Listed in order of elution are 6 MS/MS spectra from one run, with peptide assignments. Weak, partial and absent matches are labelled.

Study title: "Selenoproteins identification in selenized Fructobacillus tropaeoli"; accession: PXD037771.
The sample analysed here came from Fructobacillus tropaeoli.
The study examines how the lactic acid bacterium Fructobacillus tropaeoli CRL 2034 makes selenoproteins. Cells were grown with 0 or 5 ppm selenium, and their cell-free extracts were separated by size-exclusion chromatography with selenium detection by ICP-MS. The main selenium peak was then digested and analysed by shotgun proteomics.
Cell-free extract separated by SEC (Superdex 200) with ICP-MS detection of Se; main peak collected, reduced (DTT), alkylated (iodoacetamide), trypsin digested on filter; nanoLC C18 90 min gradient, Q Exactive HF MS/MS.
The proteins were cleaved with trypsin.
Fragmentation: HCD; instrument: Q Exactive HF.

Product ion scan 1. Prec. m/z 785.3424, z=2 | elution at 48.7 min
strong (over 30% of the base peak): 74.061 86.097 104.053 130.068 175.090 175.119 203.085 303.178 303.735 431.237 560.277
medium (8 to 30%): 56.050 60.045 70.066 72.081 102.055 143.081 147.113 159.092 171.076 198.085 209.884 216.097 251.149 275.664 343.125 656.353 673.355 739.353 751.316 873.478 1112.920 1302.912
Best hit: MASSDWM[Oxidation]AIEQQR at M+1 [0.90]
Marked peaks:
m/z 175.119: y1
m/z 303.178: y2
m/z 431.237: y3
m/z 560.277: y4
m/z 673.355: y5
m/z 203.085: b2
m/z 175.090: a2
m/z 60.045: immonium S
m/z 86.097: immonium L/I
m/z 102.055: immonium E
m/z 104.053: immonium M
m/z 159.092: immonium W

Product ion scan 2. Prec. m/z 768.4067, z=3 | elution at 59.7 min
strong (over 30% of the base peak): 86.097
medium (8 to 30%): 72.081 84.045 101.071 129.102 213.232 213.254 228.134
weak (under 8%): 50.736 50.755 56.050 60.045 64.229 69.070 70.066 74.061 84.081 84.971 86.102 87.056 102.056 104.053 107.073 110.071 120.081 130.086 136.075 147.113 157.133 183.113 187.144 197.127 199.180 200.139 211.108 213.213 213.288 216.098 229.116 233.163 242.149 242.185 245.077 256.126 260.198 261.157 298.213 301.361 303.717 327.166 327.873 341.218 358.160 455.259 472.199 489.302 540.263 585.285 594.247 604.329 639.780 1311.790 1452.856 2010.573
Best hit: INIDELKPSAAIQSSMDTQLK at M+1 [0.90]
Marked peaks:
m/z 147.113: y1
m/z 74.061: y1++
m/z 260.198: y2
m/z 489.302: y4
m/z 604.329: y5
m/z 228.134: b2
m/z 341.218: b3
m/z 585.285: b5
m/z 129.102: y1-H2O
m/z 130.086: y1-NH3
m/z 242.185: y2-H2O
m/z 211.108: b2-NH3
m/z 200.139: a2
m/z 216.098: int(QS)
m/z 229.116: int(ID)
m/z 242.149: int(IQ)
m/z 245.077: int(DE)
m/z 327.166: int(PSAA)
m/z 358.160: int(IDE)
m/z 60.045: immonium S
m/z 70.066: immonium P
m/z 84.045: immonium E-H2O
m/z 84.081: immonium K-NH3
m/z 86.097: immonium L/I
m/z 87.056: immonium N
m/z 101.071: immonium Q
m/z 102.056: immonium E
m/z 104.053: immonium M

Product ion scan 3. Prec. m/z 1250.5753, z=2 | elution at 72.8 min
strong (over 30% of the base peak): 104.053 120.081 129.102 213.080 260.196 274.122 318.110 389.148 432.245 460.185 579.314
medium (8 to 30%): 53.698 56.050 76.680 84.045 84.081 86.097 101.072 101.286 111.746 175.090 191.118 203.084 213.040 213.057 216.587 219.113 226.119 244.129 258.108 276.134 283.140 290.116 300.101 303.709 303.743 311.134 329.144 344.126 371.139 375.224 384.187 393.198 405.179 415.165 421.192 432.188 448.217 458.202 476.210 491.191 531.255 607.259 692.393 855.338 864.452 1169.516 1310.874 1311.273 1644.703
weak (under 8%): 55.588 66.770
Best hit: ADMAAFQQDDEGAATLGDIFGDKL at M+1 [0.90]
Marked peaks:
m/z 260.196: y2
m/z 375.224: y3
m/z 432.245: y4
m/z 579.314: y5
m/z 692.393: y6
m/z 864.452: y8
m/z 318.110: b3
m/z 389.148: b4
m/z 460.185: b5
m/z 607.259: b6
m/z 300.101: b3-H2O
m/z 371.139: b4-H2O
m/z 290.116: a3
m/z 432.188: a5
m/z 175.090: int(MA-CO)
m/z 191.118: int(AF-CO)
m/z 203.084: int(MA)
m/z 219.113: int(AF)
m/z 244.129: int(DK)
m/z 258.108: int(EGA)
m/z 274.122: int(MAA)
m/z 276.134: int(FQ)
m/z 329.144: int(EGAA)
m/z 421.192: int(MAAF)
m/z 448.217: int(FGDK)
m/z 84.045: immonium E-H2O
m/z 84.081: immonium K-NH3
m/z 86.097: immonium L/I
m/z 101.072: immonium Q
m/z 104.053: immonium M
m/z 120.081: immonium F

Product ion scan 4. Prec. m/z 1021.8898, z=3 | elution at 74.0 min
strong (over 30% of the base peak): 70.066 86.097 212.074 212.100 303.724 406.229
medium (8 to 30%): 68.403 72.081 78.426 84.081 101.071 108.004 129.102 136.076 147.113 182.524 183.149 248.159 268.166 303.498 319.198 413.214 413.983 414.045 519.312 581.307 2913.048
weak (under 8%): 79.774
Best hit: ISVGQQVLAIGSPLGSQYASSVTEGIISATK at M+2 [0.60]
Marked peaks:
m/z 147.113: y1
m/z 248.159: y2
m/z 319.198: y3
m/z 406.229: y4
m/z 519.312: y5
m/z 129.102: y1-H2O
m/z 268.166: int(PLG)
m/z 413.214: int(VGQQ)
m/z 70.066: immonium P
m/z 72.081: immonium V
m/z 84.081: immonium K-NH3
m/z 86.097: immonium L/I
m/z 101.071: immonium Q
m/z 136.076: immonium Y

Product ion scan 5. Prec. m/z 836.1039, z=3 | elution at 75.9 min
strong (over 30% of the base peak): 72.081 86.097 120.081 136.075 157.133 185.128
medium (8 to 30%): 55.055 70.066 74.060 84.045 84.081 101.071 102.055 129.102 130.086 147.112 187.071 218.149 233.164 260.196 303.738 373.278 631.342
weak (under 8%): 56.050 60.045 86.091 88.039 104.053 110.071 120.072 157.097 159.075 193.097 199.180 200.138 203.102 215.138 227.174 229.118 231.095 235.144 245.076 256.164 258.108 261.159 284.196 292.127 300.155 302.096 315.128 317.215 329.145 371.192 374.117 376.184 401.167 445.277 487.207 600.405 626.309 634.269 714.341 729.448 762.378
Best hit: AIADATTLTEAGYVGEDVENILLK [0.80]
Marked peaks:
m/z 147.112: y1
m/z 74.060: y1++
m/z 260.196: y2
m/z 373.278: y3
m/z 600.405: y5
m/z 729.448: y6
m/z 185.128: b2
m/z 256.164: b3
m/z 371.192: b4
m/z 129.102: y1-H2O
m/z 130.086: y1-NH3
m/z 626.309: b7-H2O
m/z 157.133: a2
m/z 157.097: int(VG)
m/z 159.075: int(AD-CO)
m/z 187.071: int(AD)
m/z 199.180: int(IL-CO)
m/z 203.102: int(TT)
m/z 215.138: int(TL)
m/z 227.174: int(IL)
m/z 229.118: int(VE)
m/z 231.095: int(TE)
m/z 245.076: int(ED)
m/z 258.108: int(ADA)
m/z 292.127: int(AGY)
m/z 300.155: int(IAD)
m/z 302.096: int(GED)
m/z 401.167: int(VGED)
m/z 72.081: immonium V
m/z 84.045: immonium E-H2O
m/z 84.081: immonium K-NH3
m/z 86.097: immonium L/I
m/z 88.039: immonium D
m/z 102.055: immonium E
m/z 136.075: immonium Y

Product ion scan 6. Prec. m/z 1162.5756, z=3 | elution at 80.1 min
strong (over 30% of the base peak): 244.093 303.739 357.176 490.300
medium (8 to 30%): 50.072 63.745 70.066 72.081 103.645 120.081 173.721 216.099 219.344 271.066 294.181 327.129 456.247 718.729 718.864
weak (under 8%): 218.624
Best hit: DQLVMGMSPADFAQVVNTNLNGTFNVTQPVFK at M+3 [0.25] or DQLVMGMSPADFAQVVNTNLN[Deamidated]GTFNVTQPVFK at M+2 [0.15] or DQLVMGMSPADFAQVVNTN[Deamidated]LNGTFNVTQPVFK at M+2 [0.05]
The 1 Da shift has two readings: isotope or deamidation.
Marked peaks, assuming the first:
m/z 294.181: y2
m/z 490.300: y4
m/z 244.093: b2
m/z 357.176: b3
m/z 456.247: b4
m/z 216.099: a2
m/z 70.066: immonium P
m/z 72.081: immonium V
m/z 120.081: immonium F